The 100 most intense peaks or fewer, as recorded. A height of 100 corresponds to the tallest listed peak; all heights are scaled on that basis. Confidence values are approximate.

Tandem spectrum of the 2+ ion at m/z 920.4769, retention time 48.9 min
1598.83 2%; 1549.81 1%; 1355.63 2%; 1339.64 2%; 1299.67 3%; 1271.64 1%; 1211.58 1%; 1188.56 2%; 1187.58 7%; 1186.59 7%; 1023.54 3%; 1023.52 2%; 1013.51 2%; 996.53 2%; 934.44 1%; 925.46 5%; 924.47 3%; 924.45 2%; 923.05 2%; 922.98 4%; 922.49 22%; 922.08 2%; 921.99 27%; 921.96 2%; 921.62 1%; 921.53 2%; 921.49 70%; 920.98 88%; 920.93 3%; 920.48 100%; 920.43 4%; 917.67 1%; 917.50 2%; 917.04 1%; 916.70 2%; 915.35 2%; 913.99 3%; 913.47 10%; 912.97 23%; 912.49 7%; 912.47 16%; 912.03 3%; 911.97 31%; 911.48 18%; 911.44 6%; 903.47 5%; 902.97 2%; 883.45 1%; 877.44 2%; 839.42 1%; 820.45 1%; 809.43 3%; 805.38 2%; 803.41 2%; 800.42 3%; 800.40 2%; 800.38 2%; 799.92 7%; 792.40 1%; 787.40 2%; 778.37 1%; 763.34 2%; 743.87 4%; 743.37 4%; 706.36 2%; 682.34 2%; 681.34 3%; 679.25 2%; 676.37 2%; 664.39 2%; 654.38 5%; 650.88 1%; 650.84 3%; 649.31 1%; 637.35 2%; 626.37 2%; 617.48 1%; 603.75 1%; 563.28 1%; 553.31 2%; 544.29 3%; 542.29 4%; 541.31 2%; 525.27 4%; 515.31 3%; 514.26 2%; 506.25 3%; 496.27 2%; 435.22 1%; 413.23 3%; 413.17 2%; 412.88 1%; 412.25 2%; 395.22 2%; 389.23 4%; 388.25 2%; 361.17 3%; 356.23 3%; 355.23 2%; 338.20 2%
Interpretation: QLLGELYVDKEYLEK, probability 99%
Mods: none | Formula: C85H134N18O27 | Calculated monoisotopic mass: 1838.9666 Da | Precursor error: -14.8 ppm | Intensity explained: 68% | Backbone bonds with an ion: 9 of 14 | Residues the ladder does not order: Q1-L2, E11-K15
Peak assignments:
- 338.20: b3-NH3+
- 355.23: b3+
- 395.22: b4-NH3+
- 412.25: b4+
- 637.35: b6-NH3+
- 654.38: b6+
- 681.34: y5+
- 682.34: y5+ isotope
- 706.36: y11-NH3++
- 743.37: y12++
- 743.87: y12++ isotope
- 792.40: y6-NH3+
- 799.92: y13++
- 800.40: b7-NH3+
- 800.42: y13++ isotope
- 809.43: y6+
- 911.48: p-H2O++
- 911.97: p-NH3++
- 912.47: p-NH3++ isotope
- 912.97: p-NH3++ 2nd isotope
- 913.47: p-NH3++ 3rd isotope
- 920.48: p++
- 920.98: p++ isotope
- 921.49: p++ 2nd isotope
- 924.47: y7+
- 1013.51: b9-H2O+
- 1023.54: y8+
- 1186.59: y9+
- 1187.58: y9+ isotope
- 1271.64: b11-NH3+
- 1299.67: y10+
- 1598.83: y13+

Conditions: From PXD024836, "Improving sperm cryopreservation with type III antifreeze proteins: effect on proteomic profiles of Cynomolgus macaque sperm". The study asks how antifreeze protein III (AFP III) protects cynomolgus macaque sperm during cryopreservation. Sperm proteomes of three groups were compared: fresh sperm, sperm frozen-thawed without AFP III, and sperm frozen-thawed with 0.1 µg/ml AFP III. Recorded for this sample: organism: Macaca fascicularis; material: sperm. The digest was prepared with trypsin. Instrument | timsTOF Pro.